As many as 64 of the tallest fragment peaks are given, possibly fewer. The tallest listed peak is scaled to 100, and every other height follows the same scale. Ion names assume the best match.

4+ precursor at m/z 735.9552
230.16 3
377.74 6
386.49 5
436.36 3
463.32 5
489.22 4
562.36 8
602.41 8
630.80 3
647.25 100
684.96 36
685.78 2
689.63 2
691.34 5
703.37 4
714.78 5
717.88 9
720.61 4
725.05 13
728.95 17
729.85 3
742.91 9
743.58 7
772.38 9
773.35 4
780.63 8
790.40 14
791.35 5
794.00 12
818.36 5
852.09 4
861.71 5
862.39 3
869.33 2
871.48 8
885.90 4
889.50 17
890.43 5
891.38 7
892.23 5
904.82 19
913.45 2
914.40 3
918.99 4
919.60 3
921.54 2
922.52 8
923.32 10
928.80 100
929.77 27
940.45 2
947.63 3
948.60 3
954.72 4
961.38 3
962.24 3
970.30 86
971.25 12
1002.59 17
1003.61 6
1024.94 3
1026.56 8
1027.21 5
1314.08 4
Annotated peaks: 463.32: y2 +SK[TMT6plex] | 562.36: y3 +V | 691.34: y4 +E | 742.91: y12++ | 921.54: y13++ +K[TMT6plex] | 970.30: y14++ +P | 647.25: y14+++ | 1026.56: y15++ +L | 684.96: y15+++ | 780.63: y18+++ +TSV | 489.22: b3 +[TMT6plex]-GTT | 602.41: b4 +I | 703.37: b5 +T | 889.50: b7 +SV | 1002.59: b8 +L | 728.95: b10++ +PK[TMT6plex] | 918.99: b14++ | 954.72: b15++ +A | 794.00: b19+++ | 871.48: b7-H2O | 717.88: y16+++ or b17+++ | 772.38: b6-H2O or y5-H2O | 790.40: b6 or y5 | 890.43: b7 isotope | 1003.61: b8 isotope
Proposed peptide: [TMT6plex]-GTTITSVLPK[TMT6plex]PALVASRVEVSK[TMT6plex] (prob. 99%)
Chemical formula: C124[13C]12H237N30[15N]3O37
Calculated monoisotopic mass: 2939.7992 Da
Precursor mass error: -2.5 ppm
Explained intensity: 57%
Bond coverage: 12 of 21
From protein: Carbamoyl-phosphate synthase [ammonia], mitochondrial (Cps1, P07756)
Protein's organism: Rattus norvegicus
Observed mass: 2939.792 Da

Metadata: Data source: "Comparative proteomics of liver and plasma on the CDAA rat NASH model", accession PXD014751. Taxon: Rattus norvegicus. Conditions of this sample: strain: Han Wistar (RjHan:WI); time: 12 weeks on diet; diet: CDAA and CSAA animals mixed in one TMT plex. The protein sample was treated with trypsin for digestion. Run on Orbitrap Fusion Lumos, fragmented with CID. Fragments were measured at unit resolution, so match them within 0.5 m/z.